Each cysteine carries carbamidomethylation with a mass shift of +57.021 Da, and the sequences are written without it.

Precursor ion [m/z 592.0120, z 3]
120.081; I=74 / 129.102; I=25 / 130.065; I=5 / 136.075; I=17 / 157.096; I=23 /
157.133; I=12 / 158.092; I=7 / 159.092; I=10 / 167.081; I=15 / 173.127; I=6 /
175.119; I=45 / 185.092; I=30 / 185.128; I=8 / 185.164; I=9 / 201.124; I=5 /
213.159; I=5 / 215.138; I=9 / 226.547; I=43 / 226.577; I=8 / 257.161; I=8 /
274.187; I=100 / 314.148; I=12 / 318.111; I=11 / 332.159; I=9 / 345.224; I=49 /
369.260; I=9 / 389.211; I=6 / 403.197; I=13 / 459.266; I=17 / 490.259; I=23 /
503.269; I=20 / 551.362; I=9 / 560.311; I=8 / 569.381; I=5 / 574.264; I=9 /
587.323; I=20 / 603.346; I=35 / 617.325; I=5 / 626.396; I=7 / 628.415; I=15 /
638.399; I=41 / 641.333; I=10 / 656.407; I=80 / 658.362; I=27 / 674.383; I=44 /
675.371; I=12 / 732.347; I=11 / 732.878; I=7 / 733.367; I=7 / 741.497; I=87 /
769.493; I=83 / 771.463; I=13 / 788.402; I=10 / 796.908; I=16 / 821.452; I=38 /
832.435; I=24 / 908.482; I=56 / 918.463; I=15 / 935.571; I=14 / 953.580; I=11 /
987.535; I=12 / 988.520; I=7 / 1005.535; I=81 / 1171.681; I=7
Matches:
- RVLLSSIPSFAITDVR | near certain, 99%
Calculated mass: 1773.0149 Da
Intensity explained: 73%
Backbone bonds with an ion: 12 of 15
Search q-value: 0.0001
Protein's organism: Fervidobacterium pennivorans
Fragment ions:
120.081; I=74 <b2-NH3++> / 129.102; I=25 <unassigned> / 130.065; I=5 <unassigned> / 136.075; I=17 <unassigned> / 157.096; I=23 <internal PS-CO> /
157.133; I=12 <internal AI-CO> / 158.092; I=7 <y1-NH3+> / 159.092; I=10 <unassigned> / 167.081; I=15 <internal PS-H2O> / 173.127; I=6 <internal LS-CO> /
175.119; I=45 <y1+> / 185.092; I=30 <internal PS> / 185.128; I=8 <internal AI> / 185.164; I=9 <internal VL-CO> / 201.124; I=5 <internal LS> /
213.159; I=5 <internal VL> / 215.138; I=9 <internal IT> / 226.547; I=43 <unassigned> / 226.577; I=8 <unassigned> / 257.161; I=8 <y2-NH3+> /
274.187; I=100 <y2+> / 314.148; I=12 <internal PSF-H2O> / 318.111; I=11 <unassigned> / 332.159; I=9 <internal PSF> / 345.224; I=49 <unassigned> /
369.260; I=9 <b3+> / 389.211; I=6 <y3+> / 403.197; I=13 <internal PSFA> / 459.266; I=17 <unassigned> / 490.259; I=23 <y4+> /
503.269; I=20 <y9++> / 551.362; I=9 <b5-H2O+> / 560.311; I=8 <unassigned> / 569.381; I=5 <b5+> / 574.264; I=9 <unassigned> /
587.323; I=20 <unassigned> / 603.346; I=35 <y5+> / 617.325; I=5 <internal PSFAIT> / 626.396; I=7 <unassigned> / 628.415; I=15 <a6+> /
638.399; I=41 <b6-H2O+> / 641.333; I=10 <unassigned> / 656.407; I=80 <b6+> / 658.362; I=27 <unassigned> / 674.383; I=44 <y6+> /
675.371; I=12 <unassigned> / 732.347; I=11 <unassigned> / 732.878; I=7 <unassigned> / 733.367; I=7 <unassigned> / 741.497; I=87 <a7+> /
769.493; I=83 <b7+> / 771.463; I=13 <unassigned> / 788.402; I=10 <unassigned> / 796.908; I=16 <unassigned> / 821.452; I=38 <y7+> /
832.435; I=24 <unassigned> / 908.482; I=56 <y8+> / 918.463; I=15 <unassigned> / 935.571; I=14 <b9-H2O+> / 953.580; I=11 <b9+> /
987.535; I=12 <unassigned> / 988.520; I=7 <unassigned> / 1005.535; I=81 <y9+> / 1171.681; I=7 <b11+>

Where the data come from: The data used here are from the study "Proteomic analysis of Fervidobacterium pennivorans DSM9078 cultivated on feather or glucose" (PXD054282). Sample origin: Fervidobacterium pennivorans DSM 9078. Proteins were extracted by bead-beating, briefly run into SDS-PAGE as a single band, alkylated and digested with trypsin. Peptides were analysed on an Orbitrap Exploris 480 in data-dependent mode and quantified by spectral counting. Proteolysis was carried out with trypsin. Source instrument: Orbitrap Exploris 480.